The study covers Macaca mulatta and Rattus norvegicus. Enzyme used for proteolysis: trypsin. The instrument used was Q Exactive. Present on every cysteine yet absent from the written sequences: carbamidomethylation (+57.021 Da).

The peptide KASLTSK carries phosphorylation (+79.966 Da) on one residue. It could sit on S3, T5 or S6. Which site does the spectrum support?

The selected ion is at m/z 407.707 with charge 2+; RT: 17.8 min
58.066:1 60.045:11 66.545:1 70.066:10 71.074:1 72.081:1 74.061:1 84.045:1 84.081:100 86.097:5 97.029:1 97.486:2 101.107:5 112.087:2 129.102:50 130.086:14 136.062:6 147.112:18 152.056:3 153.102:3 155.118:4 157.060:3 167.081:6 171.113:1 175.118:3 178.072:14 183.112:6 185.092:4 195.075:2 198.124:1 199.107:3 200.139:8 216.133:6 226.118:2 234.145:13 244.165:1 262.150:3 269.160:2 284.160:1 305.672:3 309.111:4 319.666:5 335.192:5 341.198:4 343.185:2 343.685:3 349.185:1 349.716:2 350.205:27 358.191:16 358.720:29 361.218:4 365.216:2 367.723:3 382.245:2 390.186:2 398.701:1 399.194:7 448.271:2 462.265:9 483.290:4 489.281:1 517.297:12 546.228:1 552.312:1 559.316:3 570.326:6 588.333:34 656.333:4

It is on S3, making the peptide KAS[+79.9663]LTSK. On the basis of y3 at 335.192 and y4 at 448.271, the site that fits is S3, not T5. With the modification on S3 there is a fit to y2 at 234.145, y3 at 335.192 and y4 at 448.271; with it on S6 there is not.

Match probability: 0.99
Annotated peaks: 84.081 -> immonium K-NH3, 129.102 -> y1-H2O, 588.333 -> y6-H3PO4, 358.720 -> precursor-H3PO4²⁺, 147.112 -> y1, 130.086 -> y1-NH3, 234.145 -> y2, 517.297 -> y5-H3PO4, 60.045 -> immonium S, 200.139 -> b2, 399.194 -> precursor-NH3²⁺, 570.326 -> b6-H3PO4, 183.112 -> b2-NH3, 216.133 -> y2-H2O, 86.097 -> immonium L/I, 101.107 -> a1, 335.192 -> y3, 483.290 -> b5-H3PO4, 269.160 -> b3-H3PO4, 448.271 -> y4, 382.245 -> b4-H3PO4, 398.701 -> precursor-H2O²⁺, 74.061 -> immonium T